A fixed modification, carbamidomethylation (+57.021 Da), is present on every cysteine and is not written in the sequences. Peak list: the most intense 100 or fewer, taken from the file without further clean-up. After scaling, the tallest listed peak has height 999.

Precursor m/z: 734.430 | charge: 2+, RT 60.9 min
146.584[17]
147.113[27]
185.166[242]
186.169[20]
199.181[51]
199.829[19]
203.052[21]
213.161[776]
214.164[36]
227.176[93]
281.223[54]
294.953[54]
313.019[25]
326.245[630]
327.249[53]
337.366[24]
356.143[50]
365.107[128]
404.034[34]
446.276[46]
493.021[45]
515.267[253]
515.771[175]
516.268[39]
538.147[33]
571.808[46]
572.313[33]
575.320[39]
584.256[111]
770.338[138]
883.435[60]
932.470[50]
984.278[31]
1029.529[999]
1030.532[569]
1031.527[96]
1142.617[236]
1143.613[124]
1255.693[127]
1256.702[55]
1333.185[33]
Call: VLILPEEVEWIK
Estimated probability: 0.99
Modifications: none
Formula: C71H114N14O19
Protein: Endoplasmic reticulum aminopeptidase 1 (ERAP1, Q9NZ08)
Position in protein: 588-599
Neutral mass: 1466.845 Da
Residues the ladder does not order: V1-L2, E6-V8, W10-I11
Peak identities:
147.113 y1
185.166 a2
186.169 a2 13C
199.181 internal LI-CO
213.161 b2
214.164 b2 13C
227.176 internal LI
326.245 b3
327.249 b3 13C
356.143 internal PEE
446.276 y3
515.267 y8++
515.771 y8++ 13C
516.268 y8++ 13C2
571.808 y9++
572.313 y9++ 13C
575.320 y4
584.256 internal PEEVE
770.338 internal PEEVEW
932.470 y7
1029.529 y8
1030.532 y8 13C
1031.527 y8 13C2
1142.617 y9
1143.613 y9 13C
1255.693 y10
1256.702 y10 13C

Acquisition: Sample from Homo sapiens. Acquired with HCD fragmentation.